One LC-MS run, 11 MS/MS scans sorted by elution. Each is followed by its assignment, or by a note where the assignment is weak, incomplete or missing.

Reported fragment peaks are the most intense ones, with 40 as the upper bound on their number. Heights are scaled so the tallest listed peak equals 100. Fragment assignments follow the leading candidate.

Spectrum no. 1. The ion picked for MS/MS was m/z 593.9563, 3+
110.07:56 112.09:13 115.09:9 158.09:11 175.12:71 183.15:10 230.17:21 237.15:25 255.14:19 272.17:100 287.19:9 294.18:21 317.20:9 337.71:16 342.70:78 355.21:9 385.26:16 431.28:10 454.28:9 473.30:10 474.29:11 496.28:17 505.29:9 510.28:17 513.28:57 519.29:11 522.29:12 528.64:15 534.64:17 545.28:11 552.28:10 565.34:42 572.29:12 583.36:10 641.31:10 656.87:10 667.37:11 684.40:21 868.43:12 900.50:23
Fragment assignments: {"y1 +R": 175.12, "y2 +P": 272.17, "b1 +(+229.16)-S": 317.20, "b2 +R": 473.30, "b2++": 237.15, "y1-NH3": 158.09, "y2-NH3": 255.14, "y3-H3PO4": 355.21, "y5-H3PO4": 565.34, "y8-H3PO4": 900.50, "b4-H3PO4": 684.40, "b4-H3PO4++": 342.70, "b7-H3PO4++": 510.28, "Imm-H": 110.07, "Imm-R-NH3": 112.09, "whole tag": 230.17}
Peptide candidates: {"(+229.16)-SRQT(+79.97)PTHPLT(+79.97)PR": "99%"}
Theoretical neutral mass: 1778.8433 Da
Observed mass: 1778.847 Da

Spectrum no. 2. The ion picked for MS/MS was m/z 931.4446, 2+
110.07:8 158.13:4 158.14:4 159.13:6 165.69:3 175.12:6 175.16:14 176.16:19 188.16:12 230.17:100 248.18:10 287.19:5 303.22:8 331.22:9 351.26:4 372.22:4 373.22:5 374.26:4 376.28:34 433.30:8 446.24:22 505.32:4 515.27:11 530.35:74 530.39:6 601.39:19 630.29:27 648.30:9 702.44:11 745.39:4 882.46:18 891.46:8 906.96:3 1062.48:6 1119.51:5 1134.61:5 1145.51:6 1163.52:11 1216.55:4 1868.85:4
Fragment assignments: {"y1 +K(+229.16)": 376.28, "y2 +G": 433.30, "y3 +P": 530.35, "y4 +A": 601.39, "y5 +T": 702.44, "y9": 1134.61, "b1 +(+229.16)-T": 331.22, "b2 +D": 446.24, "b3-H3PO4": 515.27, "b4-H3PO4": 630.29, "b8-H3PO4": 1062.48, "b9-H3PO4": 1163.52, "a1": 303.22, "parent-H3PO4++": 882.46, "whole tag": 230.17}
Peptide candidates: {"(+229.16)-TDS(+79.97)DTTTETAPGK(+229.16)": "65%", "(+229.16)-TDSDT(+79.97)TTETAPGK(+229.16)": "20%", "(+229.16)-TDSDTT(+79.97)TETAPGK(+229.16)": "5%"}
The peaks do not settle the modification site.
Observed mass: 1860.875 Da

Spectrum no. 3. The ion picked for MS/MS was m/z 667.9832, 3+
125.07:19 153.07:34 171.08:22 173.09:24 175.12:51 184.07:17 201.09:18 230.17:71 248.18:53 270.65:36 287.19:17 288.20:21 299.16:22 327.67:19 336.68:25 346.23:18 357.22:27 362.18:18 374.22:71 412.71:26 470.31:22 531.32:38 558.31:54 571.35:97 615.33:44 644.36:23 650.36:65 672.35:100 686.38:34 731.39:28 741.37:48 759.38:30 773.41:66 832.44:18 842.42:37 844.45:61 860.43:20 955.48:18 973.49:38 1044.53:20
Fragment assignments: {"y1 +R": 175.12, "y2 +I": 288.20, "b1 +(+229.16)-G": 287.19, "b2 +S": 374.22, "b4 +PS": 558.31, "b5 +G": 615.33, "b6 +G": 672.35, "b7 +S": 759.38, "b8 +T": 860.43, "y3-H3PO4": 357.22, "y4-H3PO4": 470.31, "y5-H3PO4": 571.35, "y6-H3PO4": 686.38, "y7-H3PO4": 773.41, "y8-H3PO4": 844.45, "y9-H3PO4": 973.49, "y10-H3PO4": 1044.53, "b7-H2O": 741.37, "b8-H2O": 842.42, "a2": 346.23, "a6": 644.36, "a7": 731.39, "a8": 832.44, "internal-TA": 173.09, "internal-AE": 201.09, "whole tag": 230.17}
Peptide candidates: {"(+229.16)-GSPSGGSTAEASDTLS(+79.97)IR": "98%"}
Theoretical neutral mass: 2000.9255 Da
Observed mass: 2000.928 Da

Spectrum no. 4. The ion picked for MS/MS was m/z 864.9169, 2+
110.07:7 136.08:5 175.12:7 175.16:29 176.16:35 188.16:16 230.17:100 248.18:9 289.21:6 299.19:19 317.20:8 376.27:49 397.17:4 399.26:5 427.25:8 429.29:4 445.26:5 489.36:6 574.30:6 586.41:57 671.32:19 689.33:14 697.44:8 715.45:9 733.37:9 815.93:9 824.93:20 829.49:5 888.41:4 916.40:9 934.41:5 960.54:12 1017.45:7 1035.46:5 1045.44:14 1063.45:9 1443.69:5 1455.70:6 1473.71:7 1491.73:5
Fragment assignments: {"y1 +K(+229.16)": 376.27, "y2 +L": 489.36, "y3 +P": 586.41, "y4 +E": 715.45, "y5 +N": 829.49, "y6 +M": 960.54, "b1 +(+229.16)-S(+79.97)": 397.17, "y4-H2O": 697.44, "b2-H3PO4": 427.25, "b4-H3PO4": 671.32, "b6-H3PO4": 916.40, "b7-H3PO4": 1045.44, "parent-H3PO4++": 815.93, "whole tag": 230.17}
Peptide candidates: {"(+229.16)-S(+79.97)QEDMNEPLK(+229.16)": "99%"}
Theoretical neutral mass: 1727.8207 Da
Observed mass: 1727.819 Da

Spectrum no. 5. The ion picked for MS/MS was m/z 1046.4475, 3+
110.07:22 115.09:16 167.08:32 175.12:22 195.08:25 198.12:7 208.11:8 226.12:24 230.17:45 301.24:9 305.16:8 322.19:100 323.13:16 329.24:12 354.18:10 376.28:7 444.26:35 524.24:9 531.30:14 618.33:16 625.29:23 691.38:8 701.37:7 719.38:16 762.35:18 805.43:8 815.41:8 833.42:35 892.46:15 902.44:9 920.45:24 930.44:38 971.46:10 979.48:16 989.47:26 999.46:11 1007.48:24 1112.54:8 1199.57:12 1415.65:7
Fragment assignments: {"y1 +R": 175.12, "y2 +F": 322.19, "y4 +SD": 524.24, "y5 +T": 625.29, "y6 +H": 762.35, "y8 +PA": 930.44, "b1 +(+229.16)-V": 329.24, "b2 +D": 444.26, "b3 +S": 531.30, "b4 +S": 618.33, "b5 +T": 719.38, "b6 +N": 833.42, "b7 +S": 920.45, "b8 +S": 1007.48, "y2-NH3": 305.16, "y9-H3PO4": 999.46, "y10-H3PO4": 1112.54, "y11-H3PO4": 1199.57, "y13-H3PO4": 1415.65, "b5-H2O": 701.37, "b6-H2O": 815.41, "b7-H2O": 902.44, "b8-H2O": 989.47, "a1": 301.24, "a5": 691.38, "a6": 805.43, "a7": 892.46, "a8": 979.48, "internal-PQ-CO": 198.12, "internal-PQ": 226.12, "internal-PQQ": 354.18, "Imm-H": 110.07, "whole tag": 230.17}
Peptide candidates: {"(+229.16)-VDSSTNSSPS(+79.97)PQQSESLS(+79.97)PAHTSDFR": "90%"}
Theoretical neutral mass: 3136.3227 Da
Observed mass: 3136.321 Da

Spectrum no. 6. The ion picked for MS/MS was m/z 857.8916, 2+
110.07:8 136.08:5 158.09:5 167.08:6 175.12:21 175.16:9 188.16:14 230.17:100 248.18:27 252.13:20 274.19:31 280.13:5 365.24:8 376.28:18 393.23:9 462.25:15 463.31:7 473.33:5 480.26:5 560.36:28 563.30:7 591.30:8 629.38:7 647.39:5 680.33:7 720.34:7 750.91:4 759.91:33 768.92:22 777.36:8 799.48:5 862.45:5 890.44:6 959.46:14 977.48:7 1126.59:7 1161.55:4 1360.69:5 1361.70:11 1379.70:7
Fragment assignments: {"y1 +K(+229.16)": 376.28, "y2 +S": 463.31, "y3 +P": 560.36, "b1 +(+229.16)-Y": 393.23, "y4-H3PO4": 629.38, "y6-H3PO4": 799.48, "b2-H3PO4": 462.25, "b3-H3PO4": 591.30, "b4-H3PO4": 720.34, "b5-H3PO4": 777.36, "b6-H3PO4": 890.44, "a1": 365.24, "Imm-Y": 136.08, "whole tag": 230.17}
Peptide candidates: {"(+229.16)-YS(+79.97)EEGLS(+79.97)PSK(+229.16)": "99%"}
Theoretical neutral mass: 1713.7669 Da
Observed mass: 1713.769 Da

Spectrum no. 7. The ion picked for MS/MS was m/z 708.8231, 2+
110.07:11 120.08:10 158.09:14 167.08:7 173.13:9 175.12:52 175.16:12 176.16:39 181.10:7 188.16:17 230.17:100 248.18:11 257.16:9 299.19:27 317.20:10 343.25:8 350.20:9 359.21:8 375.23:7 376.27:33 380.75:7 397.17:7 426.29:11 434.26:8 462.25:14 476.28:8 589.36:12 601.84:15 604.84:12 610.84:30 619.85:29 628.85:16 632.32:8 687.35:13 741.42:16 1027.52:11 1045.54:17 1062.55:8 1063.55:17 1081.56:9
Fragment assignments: {"y1 +R": 175.12, "y3 +TV": 375.23, "y4 +T": 476.28, "y5 +L": 589.36, "b1 +(+229.16)-S(+79.97)": 397.17, "y1-NH3": 158.09, "y2-NH3": 257.16, "b2-H3PO4": 462.25, "whole tag": 230.17}
Peptide candidates: {"(+229.16)-S(+79.97)YS(+79.97)TLTTVR": "45%", "(+229.16)-S(+79.97)YST(+79.97)LTTVR": "40%"}
The peaks do not settle the modification site.
Observed mass: 1415.632 Da

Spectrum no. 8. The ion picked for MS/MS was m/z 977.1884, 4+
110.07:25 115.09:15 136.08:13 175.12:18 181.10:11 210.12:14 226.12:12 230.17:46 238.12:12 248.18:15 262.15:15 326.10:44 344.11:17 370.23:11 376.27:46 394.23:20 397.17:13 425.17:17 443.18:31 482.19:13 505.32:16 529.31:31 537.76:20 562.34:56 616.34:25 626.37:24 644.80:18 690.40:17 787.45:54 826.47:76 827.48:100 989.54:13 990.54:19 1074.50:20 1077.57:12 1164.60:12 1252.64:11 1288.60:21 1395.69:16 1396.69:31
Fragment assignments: {"y1 +K(+229.16)": 376.27, "y2 +E": 505.32, "y3 +G": 562.34, "y4 +Q": 690.40, "y5 +P": 787.45, "y5++": 394.23, "b7": 1074.50, "b7++": 537.76, "b9 +VD": 1288.60, "b9++": 644.80, "internal-EESP": 443.18, "whole tag": 230.17}
Peptide candidates: {"(+229.16)-REESPMDVDQPS(+79.97)PSAQDTQSIASDGT(+79.97)PQGEK(+229.16)": "10%", "(+229.16)-REESPMDVDQPS(+79.97)PSAQDTQSIAS(+79.97)DGTPQGEK(+229.16)": "5%", "(+229.16)-REESPMDVDQPS(+79.97)PS(+79.97)AQDTQSIASDGTPQGEK(+229.16)": "5%", "(+229.16)-REESPMDVDQPS(+79.97)PSAQDTQS(+79.97)IASDGTPQGEK(+229.16)": "5%", "something else": "75%"}
The peaks do not settle the modification site.
Observed mass: 3904.724 Da

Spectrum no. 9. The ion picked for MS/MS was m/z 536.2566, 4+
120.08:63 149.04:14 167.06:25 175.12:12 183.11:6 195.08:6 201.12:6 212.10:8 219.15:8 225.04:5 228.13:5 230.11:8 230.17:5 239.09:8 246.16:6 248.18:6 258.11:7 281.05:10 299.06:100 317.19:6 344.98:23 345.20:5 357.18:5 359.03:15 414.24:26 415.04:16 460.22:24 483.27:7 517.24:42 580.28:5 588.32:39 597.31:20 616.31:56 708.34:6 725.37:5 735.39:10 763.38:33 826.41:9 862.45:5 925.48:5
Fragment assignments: {"y1 +R": 175.12, "y2 +A": 246.16, "y3 +A": 317.19, "y4 +P": 414.24, "b1 +(+229.16)-D": 345.20, "b2 +D": 460.22, "b3 +G": 517.24, "b4 +V": 616.31, "b5 +F": 763.38, "b6 +V": 862.45, "y5-H3PO4": 483.27, "y6-H3PO4": 597.31, "y7-H3PO4": 725.37, "y8-H3PO4": 826.41, "y9-H3PO4": 925.48, "a4": 588.32, "a5": 735.39, "internal-VT-H2O": 183.11, "internal-VT": 201.12, "internal-TQ-H2O": 212.10, "internal-VQ": 228.13, "internal-TQ": 230.11, "internal-QE": 258.11, "internal-VQE": 357.18, "Imm-F": 120.08, "whole tag": 230.17}
Peptide candidates: {"(+229.16)-DDGVFVQEVTQNS(+79.97)PAAR": "99%"}
Theoretical neutral mass: 2140.9993 Da
Observed mass: 2140.997 Da

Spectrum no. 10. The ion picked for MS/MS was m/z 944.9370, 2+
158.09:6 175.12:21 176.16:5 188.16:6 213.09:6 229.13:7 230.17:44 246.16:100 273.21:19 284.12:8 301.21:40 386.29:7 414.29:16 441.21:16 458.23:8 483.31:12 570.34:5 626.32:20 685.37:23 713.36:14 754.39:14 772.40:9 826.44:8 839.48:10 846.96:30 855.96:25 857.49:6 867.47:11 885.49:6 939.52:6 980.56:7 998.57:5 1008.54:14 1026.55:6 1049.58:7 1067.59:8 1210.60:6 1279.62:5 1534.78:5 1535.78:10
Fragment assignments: {"y1 +R": 175.12, "y2 +A": 246.16, "y4 +PD": 458.23, "y6 +PA": 626.32, "y7 +S": 713.36, "y8 +L": 826.44, "y9 +I": 939.52, "b1 +(+229.16)-A": 301.21, "b2 +L": 414.29, "y1-NH3": 158.09, "y2-NH3": 229.13, "y4-NH3": 441.21, "y10-H3PO4": 1008.54, "y12-H3PO4": 1210.60, "b3-H3PO4": 483.31, "b4-H3PO4": 570.34, "b5-H3PO4": 685.37, "a1": 273.21, "a2": 386.29, "internal-PD": 213.09, "internal-APD": 284.12, "whole tag": 230.17}
Peptide candidates: {"(+229.16)-ALS(+79.97)SDS(+79.97)ILSPAPDAR": "55%", "(+229.16)-ALS(+79.97)SDSILS(+79.97)PAPDAR": "40%"}
The peaks do not settle the modification site.
Observed mass: 1887.859 Da

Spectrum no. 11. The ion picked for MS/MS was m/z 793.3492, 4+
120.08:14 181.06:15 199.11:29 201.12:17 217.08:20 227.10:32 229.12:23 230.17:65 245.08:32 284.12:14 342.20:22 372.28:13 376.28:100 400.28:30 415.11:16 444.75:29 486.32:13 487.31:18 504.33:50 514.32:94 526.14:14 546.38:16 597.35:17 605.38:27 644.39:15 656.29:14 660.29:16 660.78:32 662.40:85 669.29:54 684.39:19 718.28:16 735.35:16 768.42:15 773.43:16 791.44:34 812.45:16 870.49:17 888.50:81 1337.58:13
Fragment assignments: {"y1 +K(+229.16)": 376.28, "y2 +Q": 504.33, "y3 +T": 605.38, "y4 +G": 662.40, "y5 +E": 791.44, "y6 +P": 888.50, "y6++": 444.75, "b2 +(+229.16)-GL": 400.28, "b3 +N": 514.32, "y2-NH3": 487.31, "y4-H2O": 644.39, "y5-H2O": 773.43, "y6-H2O": 870.49, "b4-H3PO4": 597.35, "b5-H3PO4": 684.39, "b6-H3PO4": 812.45, "a2": 372.28, "a3": 486.32, "internal-PE-CO": 199.11, "internal-DI-CO": 201.12, "internal-ES": 217.08, "internal-PE": 227.10, "internal-DI": 229.12, "internal-DE": 245.08, "internal-PEG": 284.12, "internal-DIL": 342.20, "whole tag": 230.17}
Peptide candidates: {"(+229.16)-GLNT(+79.97)SQESDDDILDESSS(+79.97)PEGTQK(+229.16)": "20%", "(+229.16)-GLNT(+79.97)SQES(+79.97)DDDILDESSSPEGTQK(+229.16)": "15%", "(+229.16)-GLNTS(+79.97)QESDDDILDESSS(+79.97)PEGTQK(+229.16)": "10%", "(+229.16)-GLNTS(+79.97)QES(+79.97)DDDILDESSSPEGTQK(+229.16)": "10%", "something else": "45%"}
The peaks do not settle the modification site.
Observed mass: 3169.368 Da

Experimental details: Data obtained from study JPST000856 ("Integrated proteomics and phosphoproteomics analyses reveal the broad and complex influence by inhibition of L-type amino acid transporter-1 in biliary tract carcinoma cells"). Derived from Homo sapiens. The proteins were cleaved with trypsin. Spectrometer: Q Exactive.